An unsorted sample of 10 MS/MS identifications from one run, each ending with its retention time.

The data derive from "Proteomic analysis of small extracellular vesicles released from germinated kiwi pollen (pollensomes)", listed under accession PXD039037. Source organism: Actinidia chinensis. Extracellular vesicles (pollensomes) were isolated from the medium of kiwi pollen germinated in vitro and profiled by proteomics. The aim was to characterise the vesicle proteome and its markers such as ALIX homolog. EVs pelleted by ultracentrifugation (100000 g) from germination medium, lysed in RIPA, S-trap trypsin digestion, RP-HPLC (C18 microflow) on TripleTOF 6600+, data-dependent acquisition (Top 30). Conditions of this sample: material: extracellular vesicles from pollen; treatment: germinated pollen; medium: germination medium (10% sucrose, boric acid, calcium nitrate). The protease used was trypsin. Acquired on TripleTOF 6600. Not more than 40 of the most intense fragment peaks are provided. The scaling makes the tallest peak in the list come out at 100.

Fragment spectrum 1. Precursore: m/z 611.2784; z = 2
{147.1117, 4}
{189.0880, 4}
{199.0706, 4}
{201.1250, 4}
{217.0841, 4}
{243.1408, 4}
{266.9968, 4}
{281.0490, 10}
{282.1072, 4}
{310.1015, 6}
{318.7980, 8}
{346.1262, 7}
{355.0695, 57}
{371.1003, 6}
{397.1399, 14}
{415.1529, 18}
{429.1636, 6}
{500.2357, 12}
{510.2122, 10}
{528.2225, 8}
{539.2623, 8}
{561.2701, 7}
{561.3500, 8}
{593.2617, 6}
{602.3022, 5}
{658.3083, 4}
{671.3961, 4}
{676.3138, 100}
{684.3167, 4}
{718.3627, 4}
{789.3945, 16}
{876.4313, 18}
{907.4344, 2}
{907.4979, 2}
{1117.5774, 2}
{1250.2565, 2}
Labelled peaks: 147.11 [y1+], 676.31 [y6+], 789.39 [y7+], 876.43 [y8+], 217.08 [b2+], 346.13 [b3+], 658.31 [y6-H2O+], 199.07 [b2-H2O+], 415.15 [b4-H2O+], 528.22 [b5-H2O+], 189.09 [a2+], 201.13 [int SI], 429.16 [int PTDD]
Top hit: ESESIPTDDTK
Match confidence: 99%
Retention time: 17.2 min

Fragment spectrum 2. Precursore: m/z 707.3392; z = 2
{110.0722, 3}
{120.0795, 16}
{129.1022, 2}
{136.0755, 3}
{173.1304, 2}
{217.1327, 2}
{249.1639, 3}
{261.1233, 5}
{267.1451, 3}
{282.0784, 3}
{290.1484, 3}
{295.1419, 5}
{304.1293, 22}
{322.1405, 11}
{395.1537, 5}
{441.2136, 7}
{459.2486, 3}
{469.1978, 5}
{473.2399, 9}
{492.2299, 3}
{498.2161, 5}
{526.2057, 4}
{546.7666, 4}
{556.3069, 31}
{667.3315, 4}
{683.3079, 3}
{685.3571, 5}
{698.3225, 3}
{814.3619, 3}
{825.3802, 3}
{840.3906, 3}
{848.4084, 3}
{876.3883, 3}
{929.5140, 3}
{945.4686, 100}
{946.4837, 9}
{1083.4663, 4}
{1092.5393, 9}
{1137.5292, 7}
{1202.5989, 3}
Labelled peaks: 459.25 [y5+], 556.31 [y6+], 685.36 [y7+], 848.41 [y8+], 945.47 [y9+], 473.24 [y9++], 1092.54 [y10+], 546.77 [y10++], 322.14 [b3+], 129.10 [y1-H2O+], 667.33 [y7-H2O+], 304.13 [b3-H2O+], 698.32 [p-H2O++], 261.12 [int PY], 295.14 [int FF], 120.08 [imm. F], 136.08 [imm. Y]
Top hit: SSFFPYEPPAGSK
Match confidence: 99%
Retention time: 31.9 min

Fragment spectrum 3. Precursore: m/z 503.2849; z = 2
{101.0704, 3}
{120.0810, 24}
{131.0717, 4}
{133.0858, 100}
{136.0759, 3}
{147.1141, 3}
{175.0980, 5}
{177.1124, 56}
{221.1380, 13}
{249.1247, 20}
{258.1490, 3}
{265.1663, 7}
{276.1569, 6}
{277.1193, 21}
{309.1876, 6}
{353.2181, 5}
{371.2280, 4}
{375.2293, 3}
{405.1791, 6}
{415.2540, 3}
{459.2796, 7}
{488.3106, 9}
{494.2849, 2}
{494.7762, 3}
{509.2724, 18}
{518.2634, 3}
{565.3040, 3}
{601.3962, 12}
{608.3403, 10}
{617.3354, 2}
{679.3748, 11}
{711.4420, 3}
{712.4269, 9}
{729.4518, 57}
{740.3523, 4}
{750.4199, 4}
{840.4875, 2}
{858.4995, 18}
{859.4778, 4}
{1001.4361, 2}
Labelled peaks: 147.11 [y1+], 276.16 [y2+], 375.23 [y3+], 488.31 [y4+], 601.40 [y5+], 729.45 [y6+], 858.50 [y7+], 277.12 [b2+], 405.18 [b3+], 518.26 [b4+], 258.15 [y2-H2O+], 711.44 [y6-H2O+], 712.43 [y6-NH3+], 840.49 [y7-H2O+], 249.12 [a2+], 494.28 [p-H2O++], 494.78 [p-NH3++], 101.07 [imm. Q], 120.08 [imm. F]
Top hit: FEQILVEK
Match confidence: 99%
Retention time: 27.4 min

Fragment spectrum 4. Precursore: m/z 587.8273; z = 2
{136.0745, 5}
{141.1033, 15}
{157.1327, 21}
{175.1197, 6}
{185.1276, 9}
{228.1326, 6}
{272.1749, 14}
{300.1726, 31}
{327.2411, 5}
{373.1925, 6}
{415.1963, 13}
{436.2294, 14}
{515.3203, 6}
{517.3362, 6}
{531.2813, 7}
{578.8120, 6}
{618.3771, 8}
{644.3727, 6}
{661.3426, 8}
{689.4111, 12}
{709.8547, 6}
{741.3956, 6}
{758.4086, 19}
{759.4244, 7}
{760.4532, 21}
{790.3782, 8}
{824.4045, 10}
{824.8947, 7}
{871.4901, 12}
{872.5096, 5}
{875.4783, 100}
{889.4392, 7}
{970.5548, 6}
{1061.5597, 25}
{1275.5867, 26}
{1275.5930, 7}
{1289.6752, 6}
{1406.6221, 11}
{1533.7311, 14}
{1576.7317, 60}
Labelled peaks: 517.34 [y5+], 618.38 [y6+], 689.41 [y7+], 760.45 [y8+], 875.48 [y9+], 1061.56 [y10+], 531.28 [y10++], 300.17 [b2+], 415.20 [b3+], 272.17 [a2+], 578.81 [p-H2O++]
Top hit: IWDAATGSLLK
Match confidence: 99%
Retention time: 33.0 min

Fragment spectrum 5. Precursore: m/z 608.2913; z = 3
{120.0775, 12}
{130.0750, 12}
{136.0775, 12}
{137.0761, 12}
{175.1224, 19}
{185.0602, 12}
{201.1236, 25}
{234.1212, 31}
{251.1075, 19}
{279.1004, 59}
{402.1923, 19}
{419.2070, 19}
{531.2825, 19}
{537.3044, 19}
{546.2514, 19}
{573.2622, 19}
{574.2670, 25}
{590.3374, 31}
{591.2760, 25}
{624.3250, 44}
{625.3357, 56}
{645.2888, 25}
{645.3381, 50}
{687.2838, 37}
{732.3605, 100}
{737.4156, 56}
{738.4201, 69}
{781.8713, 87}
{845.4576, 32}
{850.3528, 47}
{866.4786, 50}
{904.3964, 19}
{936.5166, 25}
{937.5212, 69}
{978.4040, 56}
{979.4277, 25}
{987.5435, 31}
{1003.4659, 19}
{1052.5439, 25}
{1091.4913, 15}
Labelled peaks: 175.12 [y1+], 531.28 [y4+], 645.34 [y5+], 732.36 [y6+], 845.46 [y7+], 687.28 [b5+], 850.35 [b6+], 978.40 [b7+], 1091.49 [b8+], 546.25 [b8++], 136.08 [imm. Y]
Top hit: LHFC[Carbamidomethyl]EYQLSNINER
Match confidence: 99%
Looks chimeric with: YDAQISVFGSK (2+), giving 537.30 [y5+], 591.28 [b5+], 737.42 [y7+], 936.52 [y9+]
Retention time: 29.6 min

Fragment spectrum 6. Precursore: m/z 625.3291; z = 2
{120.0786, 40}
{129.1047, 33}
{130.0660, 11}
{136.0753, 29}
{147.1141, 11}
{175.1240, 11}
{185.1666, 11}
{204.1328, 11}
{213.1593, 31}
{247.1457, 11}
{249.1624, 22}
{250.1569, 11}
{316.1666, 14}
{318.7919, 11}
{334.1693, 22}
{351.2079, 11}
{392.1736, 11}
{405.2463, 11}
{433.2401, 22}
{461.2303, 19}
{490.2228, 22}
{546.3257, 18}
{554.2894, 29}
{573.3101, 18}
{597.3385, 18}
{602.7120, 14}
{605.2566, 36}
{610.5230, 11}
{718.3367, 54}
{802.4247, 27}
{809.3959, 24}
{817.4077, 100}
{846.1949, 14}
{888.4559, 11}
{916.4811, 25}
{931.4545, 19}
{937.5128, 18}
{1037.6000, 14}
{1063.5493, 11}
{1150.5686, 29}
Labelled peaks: 490.22 [y4+], 605.26 [y5+], 718.34 [y6+], 817.41 [y7+], 916.48 [y8+], 1063.55 [y9+], 1150.57 [y10+], 433.24 [b4+], 316.17 [b3-H2O+], 185.17 [int VL-CO], 213.16 [int VL], 247.15 [int FV], 120.08 [imm. F]
Top hit: VSFVVLDEADR
Match confidence: 90%
Retention time: 33.2 min

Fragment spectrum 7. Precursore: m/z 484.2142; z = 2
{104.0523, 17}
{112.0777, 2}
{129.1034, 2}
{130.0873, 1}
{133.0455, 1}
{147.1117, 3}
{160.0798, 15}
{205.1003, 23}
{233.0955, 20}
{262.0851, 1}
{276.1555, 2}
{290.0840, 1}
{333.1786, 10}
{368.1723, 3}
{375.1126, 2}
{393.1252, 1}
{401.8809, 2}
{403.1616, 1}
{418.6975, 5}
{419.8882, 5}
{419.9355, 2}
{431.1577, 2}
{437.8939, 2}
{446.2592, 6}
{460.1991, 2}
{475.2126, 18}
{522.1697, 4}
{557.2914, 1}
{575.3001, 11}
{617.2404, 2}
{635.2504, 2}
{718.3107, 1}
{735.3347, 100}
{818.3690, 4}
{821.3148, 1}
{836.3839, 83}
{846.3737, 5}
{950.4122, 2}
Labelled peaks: 147.11 [y1+], 276.16 [y2+], 333.18 [y3+], 446.26 [y4+], 575.30 [y5+], 735.33 [y6+], 368.17 [y6++], 836.38 [y7+], 418.70 [y7++], 233.10 [b2+], 393.13 [b3+], 522.17 [b4+], 635.25 [b5+], 821.31 [b7+], 129.10 [y1-H2O+], 130.09 [y1-NH3+], 557.29 [y5-H2O+], 718.31 [y6-NH3+], 818.37 [y7-H2O+], 375.11 [b3-H2O+], 617.24 [b5-H2O+], 205.10 [a2+], 475.21 [p-H2O++], 262.09 [int TC[Carbamidomethyl]], 403.16 [int C[Carbamidomethyl]EI], 104.05 [imm. M]
Top hit: MTC[Carbamidomethyl]EIGEK
Match confidence: 99%
Retention time: 17.1 min

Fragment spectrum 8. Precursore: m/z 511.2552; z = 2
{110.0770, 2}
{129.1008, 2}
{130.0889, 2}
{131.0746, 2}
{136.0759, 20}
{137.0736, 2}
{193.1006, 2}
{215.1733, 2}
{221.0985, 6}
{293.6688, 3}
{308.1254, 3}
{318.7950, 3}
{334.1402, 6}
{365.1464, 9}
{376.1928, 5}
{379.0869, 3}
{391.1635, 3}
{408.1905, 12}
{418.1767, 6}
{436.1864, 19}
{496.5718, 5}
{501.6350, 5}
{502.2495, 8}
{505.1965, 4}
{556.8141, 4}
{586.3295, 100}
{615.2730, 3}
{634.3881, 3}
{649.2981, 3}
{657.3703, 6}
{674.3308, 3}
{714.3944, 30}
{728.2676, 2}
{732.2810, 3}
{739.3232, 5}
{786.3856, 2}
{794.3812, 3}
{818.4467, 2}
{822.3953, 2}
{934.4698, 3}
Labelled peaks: 376.19 [y4+], 586.33 [y6+], 293.67 [y6++], 657.37 [y7+], 714.39 [y8+], 934.47 [y10+], 308.13 [b3+], 365.15 [b4+], 436.19 [b5+], 418.18 [b5-H2O+], 408.19 [a5+], 502.25 [p-H2O++], 136.08 [imm. Y]
Top hit: SGYGAPLGGSR
Match confidence: 99%
Retention time: 20.6 min

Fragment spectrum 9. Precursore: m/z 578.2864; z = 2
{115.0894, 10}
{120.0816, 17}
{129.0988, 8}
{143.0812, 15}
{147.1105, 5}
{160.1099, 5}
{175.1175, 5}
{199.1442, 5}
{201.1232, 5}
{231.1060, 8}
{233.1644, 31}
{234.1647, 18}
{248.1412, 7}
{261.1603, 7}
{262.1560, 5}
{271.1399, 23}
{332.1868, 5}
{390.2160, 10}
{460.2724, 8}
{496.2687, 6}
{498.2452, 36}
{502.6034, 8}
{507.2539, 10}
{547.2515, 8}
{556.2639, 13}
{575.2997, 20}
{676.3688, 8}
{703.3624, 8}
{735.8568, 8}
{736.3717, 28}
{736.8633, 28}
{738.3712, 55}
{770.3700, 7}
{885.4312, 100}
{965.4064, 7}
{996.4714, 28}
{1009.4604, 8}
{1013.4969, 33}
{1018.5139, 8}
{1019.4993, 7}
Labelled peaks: 147.11 [y1+], 460.27 [y4+], 575.30 [y5+], 738.37 [y6+], 885.43 [y7+], 1013.50 [y8+], 507.25 [y8++], 143.08 [b2+], 271.14 [b3+], 1009.46 [b9+], 201.12 [y2-NH3+], 996.47 [y8-NH3+], 498.25 [y8-H2O++], 120.08 [imm. F]
Top hit: AAQFYDELAK
Match confidence: 99%
Retention time: 28.4 min

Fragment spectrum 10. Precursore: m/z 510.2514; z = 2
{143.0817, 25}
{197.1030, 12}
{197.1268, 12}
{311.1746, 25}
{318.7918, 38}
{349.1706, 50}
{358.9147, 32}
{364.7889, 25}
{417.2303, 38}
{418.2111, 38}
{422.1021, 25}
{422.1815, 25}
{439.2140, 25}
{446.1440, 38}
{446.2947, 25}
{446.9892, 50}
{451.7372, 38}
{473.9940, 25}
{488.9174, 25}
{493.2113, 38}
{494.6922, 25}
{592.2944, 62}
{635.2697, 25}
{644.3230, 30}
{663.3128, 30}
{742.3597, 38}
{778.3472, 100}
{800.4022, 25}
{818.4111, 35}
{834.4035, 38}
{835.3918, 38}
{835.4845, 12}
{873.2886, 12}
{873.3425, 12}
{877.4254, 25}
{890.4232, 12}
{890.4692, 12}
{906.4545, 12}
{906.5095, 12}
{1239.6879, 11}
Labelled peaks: 422.18 [y3+], 493.21 [y4+], 592.29 [y5+], 663.31 [y6+], 778.35 [y7+], 877.43 [y8+], 439.21 [y8++], 143.08 [b2+]
Top hit: AAVDAVASC[Carbamidomethyl]R
Match confidence: 99%
Retention time: 17.7 min